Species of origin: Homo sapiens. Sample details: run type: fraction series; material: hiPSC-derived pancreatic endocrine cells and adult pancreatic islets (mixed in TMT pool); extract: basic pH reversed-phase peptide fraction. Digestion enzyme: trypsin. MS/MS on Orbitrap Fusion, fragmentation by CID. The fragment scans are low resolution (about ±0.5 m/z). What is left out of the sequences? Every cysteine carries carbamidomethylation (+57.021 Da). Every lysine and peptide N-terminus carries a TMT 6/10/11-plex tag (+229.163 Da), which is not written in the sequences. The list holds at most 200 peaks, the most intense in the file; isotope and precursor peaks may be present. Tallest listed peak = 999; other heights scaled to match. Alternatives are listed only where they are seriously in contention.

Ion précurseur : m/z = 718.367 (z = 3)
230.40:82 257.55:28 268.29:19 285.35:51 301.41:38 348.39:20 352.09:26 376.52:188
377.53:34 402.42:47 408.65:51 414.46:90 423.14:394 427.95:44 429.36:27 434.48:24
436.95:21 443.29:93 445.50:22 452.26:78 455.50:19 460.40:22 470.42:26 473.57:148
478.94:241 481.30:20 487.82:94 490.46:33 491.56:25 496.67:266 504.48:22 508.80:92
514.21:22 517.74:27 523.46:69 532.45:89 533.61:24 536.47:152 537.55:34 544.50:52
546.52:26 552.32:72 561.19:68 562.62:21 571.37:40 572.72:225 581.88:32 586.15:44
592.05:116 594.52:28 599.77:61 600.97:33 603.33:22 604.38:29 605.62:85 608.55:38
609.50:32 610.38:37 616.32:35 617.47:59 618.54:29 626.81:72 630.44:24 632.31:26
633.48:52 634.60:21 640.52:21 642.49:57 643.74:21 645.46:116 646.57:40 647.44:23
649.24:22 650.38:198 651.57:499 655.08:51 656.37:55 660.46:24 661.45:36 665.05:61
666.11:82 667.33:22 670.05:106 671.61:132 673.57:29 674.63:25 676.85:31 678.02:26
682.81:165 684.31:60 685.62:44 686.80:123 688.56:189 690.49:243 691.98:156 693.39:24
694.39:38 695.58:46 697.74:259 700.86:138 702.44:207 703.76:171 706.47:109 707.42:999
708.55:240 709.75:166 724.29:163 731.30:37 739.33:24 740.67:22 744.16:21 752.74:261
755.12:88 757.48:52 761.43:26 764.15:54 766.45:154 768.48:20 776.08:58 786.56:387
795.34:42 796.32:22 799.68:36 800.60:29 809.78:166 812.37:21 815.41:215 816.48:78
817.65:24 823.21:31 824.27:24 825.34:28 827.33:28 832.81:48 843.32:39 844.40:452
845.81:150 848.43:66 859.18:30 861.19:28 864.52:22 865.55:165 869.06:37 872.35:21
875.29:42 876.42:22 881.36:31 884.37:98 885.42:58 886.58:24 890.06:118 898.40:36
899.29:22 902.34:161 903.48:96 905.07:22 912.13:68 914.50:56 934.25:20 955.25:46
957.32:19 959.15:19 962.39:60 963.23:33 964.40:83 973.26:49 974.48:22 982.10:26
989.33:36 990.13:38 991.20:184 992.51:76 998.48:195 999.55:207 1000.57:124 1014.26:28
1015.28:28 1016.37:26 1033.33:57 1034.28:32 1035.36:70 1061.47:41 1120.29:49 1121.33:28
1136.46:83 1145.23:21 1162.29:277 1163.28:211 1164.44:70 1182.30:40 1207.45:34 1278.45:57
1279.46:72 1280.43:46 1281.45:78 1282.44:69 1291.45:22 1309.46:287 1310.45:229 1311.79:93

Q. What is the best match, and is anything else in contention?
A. TSNIGLSMEFHGNCK
Confidence in the match: 0.99

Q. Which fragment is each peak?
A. y(2) (536.47), y(3) (650.38), y(4) (707.42), y(5) (844.40), y(5)++ (423.14), y(9)++ (670.05), y(11)++ (755.12), b(3) (532.45), b(4) (645.46), b(5) (702.44), b(6) (815.41), b(7) (902.34), b(10) (1309.46), b(11)++ (724.29), b(12)++ (752.74), b(13)++ (809.78), b(3) 13C (533.61), y(2) 13C (537.55), b(4) 13C (646.57), y(4) 13C (708.55), b(6) 13C (816.48), b(7) 13C (903.48), b(10) 13C (1310.45)

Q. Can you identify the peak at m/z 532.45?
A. The annotation at m/z 532.45 is b(3), which stands for the first 3 residues (TSN), charge 1+.

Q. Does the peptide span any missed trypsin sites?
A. No missed cleavages.

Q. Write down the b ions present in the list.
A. b3, b4, b5, b6, b7, b10, b11, b12 and b13.